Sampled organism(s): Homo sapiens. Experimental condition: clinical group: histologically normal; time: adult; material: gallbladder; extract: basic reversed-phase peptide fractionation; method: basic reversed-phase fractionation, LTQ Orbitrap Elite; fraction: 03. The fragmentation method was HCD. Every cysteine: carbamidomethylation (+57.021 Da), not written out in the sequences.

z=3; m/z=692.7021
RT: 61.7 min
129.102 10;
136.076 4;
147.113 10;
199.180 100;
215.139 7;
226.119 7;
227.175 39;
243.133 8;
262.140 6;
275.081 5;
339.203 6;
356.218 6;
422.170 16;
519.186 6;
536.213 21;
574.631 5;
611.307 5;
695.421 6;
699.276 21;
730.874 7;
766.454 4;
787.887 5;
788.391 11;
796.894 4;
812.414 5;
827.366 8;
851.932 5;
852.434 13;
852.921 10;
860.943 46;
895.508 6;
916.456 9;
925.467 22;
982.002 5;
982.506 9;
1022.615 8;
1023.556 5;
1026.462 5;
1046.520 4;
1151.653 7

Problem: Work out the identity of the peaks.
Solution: 129.102 y1-H2O, 136.076 Y immonium, 147.113 y1, 199.180 a2, 215.139 internal-IE-CO, 227.175 b2, 243.133 internal-IE, 262.140 y2, 275.081 internal-NC, 356.218 b3, 422.170 y3, 519.186 y4-NH3, 536.213 y4, 695.421 internal-PSLRQL, 699.276 y5, 812.414 y13^2, 827.366 y6, 851.932 y14-H2O^2, 852.434 y14-NH3^2, 860.943 y14^2, 916.456 y15-H2O^2, 925.467 y15^2, 982.002 y16^2, 982.506 y16^2 iso1, 1026.462 y8

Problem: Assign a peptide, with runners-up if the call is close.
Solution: IIEPSLRQLAQKYNCDK
Estimated confidence: 99%
Next best: -

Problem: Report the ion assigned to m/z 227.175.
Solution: The ion b2 accounts for m/z 227.175: the first 2 residues (II), charge 1+.